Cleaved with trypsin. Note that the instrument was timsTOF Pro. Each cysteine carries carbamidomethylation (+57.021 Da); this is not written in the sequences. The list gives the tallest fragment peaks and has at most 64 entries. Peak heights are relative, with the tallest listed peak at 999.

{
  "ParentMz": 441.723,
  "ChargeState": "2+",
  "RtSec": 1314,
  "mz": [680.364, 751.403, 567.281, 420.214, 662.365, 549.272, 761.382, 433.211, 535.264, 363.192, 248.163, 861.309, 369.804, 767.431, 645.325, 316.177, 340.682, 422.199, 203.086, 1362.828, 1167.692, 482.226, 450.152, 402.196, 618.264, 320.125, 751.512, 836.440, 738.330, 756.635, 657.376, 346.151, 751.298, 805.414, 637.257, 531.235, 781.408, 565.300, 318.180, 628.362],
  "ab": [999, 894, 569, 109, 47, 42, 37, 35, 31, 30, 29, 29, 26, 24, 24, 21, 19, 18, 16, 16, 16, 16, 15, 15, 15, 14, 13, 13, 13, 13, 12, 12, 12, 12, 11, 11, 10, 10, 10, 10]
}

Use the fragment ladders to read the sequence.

Precursor (2+) at m/z 441.723: neutral mass 881.431 Da.

y series, read from the C-terminus, starting from water plus a proton (19.018):
y2 248.163: +229.145 = possibly K + T
y3 363.192: +115.029 = D
y4 420.214: +57.022 = G
y5 567.281: +147.067 = F
y6 680.364: +113.083 = L/I
y7 751.403: +71.039 = A
Difference between MH+ and the last y ion: 131.04 = M

b ladder (N-terminus first), start = proton (1.007):
b2 203.086: +202.079 = possibly A + M, or D + S, or T + T
b3 316.177: +113.091 = L/I

Sequence with mass gaps: MALFGD[229.145]. L = Leu or Ile.

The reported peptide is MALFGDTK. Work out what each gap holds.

The gap of 229.145 is TK, calculated 229.143.
Calculated mass 881.432 Da; observed 881.431 Da.

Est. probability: 0.99
Ion assignments:
680.364: y6
751.403: y7
567.281: y5
420.214: y4
662.365: y6-18
549.272: y5-18
433.211: parent-17(2+)
363.192: y3
248.163: y2
316.177: b3
340.682: y6(2+)
203.086: b2
402.196: y4-18
320.125: int(FGD)